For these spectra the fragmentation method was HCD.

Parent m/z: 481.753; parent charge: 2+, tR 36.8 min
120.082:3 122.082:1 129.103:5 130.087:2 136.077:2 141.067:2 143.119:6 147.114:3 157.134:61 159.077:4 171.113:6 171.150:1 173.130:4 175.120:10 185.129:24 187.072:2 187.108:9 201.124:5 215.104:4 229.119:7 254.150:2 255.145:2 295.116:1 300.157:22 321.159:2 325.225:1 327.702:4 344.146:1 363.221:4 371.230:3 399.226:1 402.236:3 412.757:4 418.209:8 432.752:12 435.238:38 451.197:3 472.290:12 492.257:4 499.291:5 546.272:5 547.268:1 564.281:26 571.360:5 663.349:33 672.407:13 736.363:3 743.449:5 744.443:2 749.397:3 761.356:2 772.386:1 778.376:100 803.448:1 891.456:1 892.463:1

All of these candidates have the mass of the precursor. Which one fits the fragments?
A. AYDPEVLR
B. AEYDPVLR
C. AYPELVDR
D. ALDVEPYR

D

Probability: 0.99
Identified fragments:
| m/z | ion |
|---|---|
| 175.120 | y1 |
| 435.238 | y3 |
| 564.281 | y4 |
| 663.349 | y5 |
| 778.376 | y6 |
| 891.456 | y7 |
| 185.129 | b2 |
| 300.157 | b3 |
| 399.226 | b4 |
| 321.159 | y2-NH3 |
| 418.209 | y3-NH3 |
| 546.272 | y4-H2O |
| 761.356 | y6-NH3 |
| 157.134 | a2 |
| 371.230 | a4 |
| 187.108 | internal DV-CO |
| 201.124 | internal LD-CO |
| 215.104 | internal DV |
| 229.119 | internal LD |
| 344.146 | internal DVE |
| 136.077 | imm. Y |
| 892.463 | y7 isotope |